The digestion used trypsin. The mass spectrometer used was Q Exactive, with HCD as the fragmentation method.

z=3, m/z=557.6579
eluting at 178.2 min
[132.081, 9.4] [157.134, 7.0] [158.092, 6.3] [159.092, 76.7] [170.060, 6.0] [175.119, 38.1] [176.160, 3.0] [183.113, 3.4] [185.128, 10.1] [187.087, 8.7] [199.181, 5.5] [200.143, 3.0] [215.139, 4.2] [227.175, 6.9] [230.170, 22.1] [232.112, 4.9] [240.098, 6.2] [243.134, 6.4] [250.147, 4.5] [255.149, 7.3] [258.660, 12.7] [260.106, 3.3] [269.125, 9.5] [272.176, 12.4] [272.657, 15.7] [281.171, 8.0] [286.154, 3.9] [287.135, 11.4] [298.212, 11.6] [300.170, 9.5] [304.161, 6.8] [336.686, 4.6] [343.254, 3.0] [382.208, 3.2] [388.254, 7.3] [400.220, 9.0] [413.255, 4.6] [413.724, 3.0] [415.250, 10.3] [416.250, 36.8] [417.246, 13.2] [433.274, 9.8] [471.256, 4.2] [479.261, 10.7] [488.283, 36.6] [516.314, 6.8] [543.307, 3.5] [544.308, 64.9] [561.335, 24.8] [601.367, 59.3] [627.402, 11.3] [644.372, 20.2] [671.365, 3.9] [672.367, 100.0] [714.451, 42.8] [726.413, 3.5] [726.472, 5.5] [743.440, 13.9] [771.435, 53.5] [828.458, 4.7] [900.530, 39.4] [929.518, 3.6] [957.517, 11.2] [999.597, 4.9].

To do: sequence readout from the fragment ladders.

Precursor neutral mass is 1669.952 Da (m/z 557.6579, charge state 3+).

y-ion ladder, read starting at the C-terminus, from H2O plus a proton (19.018):
y1 175.119: +156.101 = R
y2 304.161: +129.042 = E
y3 417.246: +113.085 = L/I
y4 488.283: +71.037 = A
y5 601.367: +113.084 = L/I
y6 714.451: +113.084 = L/I
y7 900.530: +186.079 = W
y8 999.597: +99.067 = V
Last y -> MH+ (whole peptide): 671.36 = an unassigned stretch

b ions, from the N-terminus, starting at a proton (1.007):
b1 416.250: +415.243 = W with the terminal +229.16
b2 544.308: +128.058 = Q
b3 672.367: +128.059 = Q
b4 771.435: +99.068 = V
b5 957.517: +186.082 = W

Spectrum assigned to (+229.16)-WQQVWLLALER (calc. 1669.951 Da). The masses do not tell L from I, so that choice is not read from the ladders.

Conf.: 0.99
Peaks accounted for:
157.134 LA-CO internal
158.092 y1-NH3+
159.092 imm W
175.119 y1+
185.128 LA internal
199.181 LL-CO internal
215.139 LE-CO internal
227.175 LL internal
230.170 cleaved tag
243.134 LE internal
272.176 WL-CO internal
286.154 y2-H2O+
287.135 y2-NH3+
298.212 LLA internal
300.170 WL internal
304.161 y2+
388.254 a1+
400.220 y3-NH3+
413.255 WLL internal
416.250 b1+
417.246 y3+
471.256 y4-NH3+
488.283 y4+
516.314 a2+
544.308 b2+
601.367 y5+
644.372 a3+
672.367 b3+
714.451 y6+
743.440 a4+
771.435 b4+
900.530 y7+
929.518 a5+
957.517 b5+
999.597 y8+